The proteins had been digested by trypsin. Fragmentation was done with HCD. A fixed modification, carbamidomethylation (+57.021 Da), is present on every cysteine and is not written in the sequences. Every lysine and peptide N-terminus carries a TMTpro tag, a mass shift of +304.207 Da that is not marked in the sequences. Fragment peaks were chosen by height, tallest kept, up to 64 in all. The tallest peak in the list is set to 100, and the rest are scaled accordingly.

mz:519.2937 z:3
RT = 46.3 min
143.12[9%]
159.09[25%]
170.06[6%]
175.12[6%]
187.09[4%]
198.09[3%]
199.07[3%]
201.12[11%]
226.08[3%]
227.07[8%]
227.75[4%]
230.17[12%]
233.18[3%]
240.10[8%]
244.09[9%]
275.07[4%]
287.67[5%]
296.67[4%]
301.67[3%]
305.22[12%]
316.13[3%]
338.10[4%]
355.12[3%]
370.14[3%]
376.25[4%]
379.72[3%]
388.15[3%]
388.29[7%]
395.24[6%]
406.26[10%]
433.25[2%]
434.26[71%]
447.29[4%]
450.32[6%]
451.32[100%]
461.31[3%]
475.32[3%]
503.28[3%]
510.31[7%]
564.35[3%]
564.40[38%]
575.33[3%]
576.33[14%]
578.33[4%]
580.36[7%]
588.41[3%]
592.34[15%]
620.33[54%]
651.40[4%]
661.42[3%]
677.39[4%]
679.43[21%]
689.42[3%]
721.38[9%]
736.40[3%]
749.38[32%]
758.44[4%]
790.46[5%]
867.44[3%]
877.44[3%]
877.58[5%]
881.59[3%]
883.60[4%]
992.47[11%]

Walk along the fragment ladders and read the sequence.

Since the precursor at m/z 519.2937 has charge 3+, its neutral mass is 1554.859 Da.

y series, read from the C-terminus, beginning at water plus a proton (19.018):
y1 451.32: +432.30 = K(+304.21)
y2 564.40: +113.08 = L/I
y3 679.43: +115.03 = D
Remainder from the last y ion to MH+: 876.44 = an unread stretch

b ions in order from the N-terminus, measured from a proton (1.007):
b1 434.26: +433.25 = E with the terminal +304.21
b2 620.33: +186.07 = W
b3 749.38: +129.05 = E
b4 877.44: +128.06 = Q
b5 992.47: +115.03 = D
MH+ - H2O - last b ion: 545.39 = tentatively K(+304.21) + L/I, order unknown

Peptide matched to the spectrum: EWEQDLK, computed mass 1554.854 Da. These steps cannot tell L from I.

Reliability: secure, 99%
Identified fragments: [(451.32, "y1"), (564.40, "y2"), (679.43, "y3"), (434.26, "b1"), (620.33, "b2"), (749.38, "b3"), (877.44, "b4"), (992.47, "b5"), (661.42, "y3-H2O"), (790.46, "y4-NH3"), (395.24, "y4-H2O++"), (406.26, "a1"), (592.34, "a2"), (721.38, "a3"), (244.09, "internal QD"), (316.13, "internal WE"), (159.09, "immonium W"), (305.22, "cleaved tag")]